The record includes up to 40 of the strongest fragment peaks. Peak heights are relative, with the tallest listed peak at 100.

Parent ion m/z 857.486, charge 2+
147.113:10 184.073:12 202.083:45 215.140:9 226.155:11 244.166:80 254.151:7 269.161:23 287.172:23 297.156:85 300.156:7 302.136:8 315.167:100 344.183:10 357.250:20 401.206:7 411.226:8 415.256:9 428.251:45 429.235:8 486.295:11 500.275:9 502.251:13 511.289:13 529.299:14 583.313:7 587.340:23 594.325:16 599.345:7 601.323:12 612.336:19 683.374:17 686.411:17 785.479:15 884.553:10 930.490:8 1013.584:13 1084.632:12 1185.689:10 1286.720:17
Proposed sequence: [Carbamyl]-ASLLTTAEVVVTEIPK
Reliability: 99%
Next best: none in contention
Elemental formula: C76H132N18O26; Organism: Homo sapiens; Measured neutral mass: 1712.957 Da
Fragment annotation:
147.113 10 y(1)
184.073 12 b(2)-H2O
202.083 45 b(2)
215.140 9 internal LT
226.155 11 y(2)-H2O
244.166 80 y(2)
254.151 7 ?
269.161 23 ?
287.172 23 a(3)
297.156 85 b(3)-H2O
300.156 7 internal AEV
302.136 8 internal TAE
315.167 100 b(3)
344.183 10 internal TEI
357.250 20 y(3)
401.206 7 internal TAEV
411.226 8 ?
415.256 9 internal SLLT
428.251 45 b(4)
429.235 8 internal VVTE
486.295 11 y(4)
500.275 9 ?
502.251 13 ?
511.289 13 b(5)-H2O
529.299 14 b(5)
583.313 7 ?
587.340 23 y(5)
594.325 16 ?
599.345 7 ?
601.323 12 ?
612.336 19 b(6)-H2O
683.374 17 b(7)-H2O
686.411 17 y(6)
785.479 15 y(7)
884.553 10 y(8)
930.490 8 ?
1013.584 13 y(9)
1084.632 12 y(10)
1185.689 10 ?
1286.720 17 y(12)

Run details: This one is from Homo sapiens. Experimental condition: clinical group: histologically normal; time: adult; material: monocytes; extract: basic reversed-phase peptide fractionation; method: basic reversed-phase fractionation, LTQ Orbitrap Elite; fraction: 24. For these spectra the fragmentation method was HCD.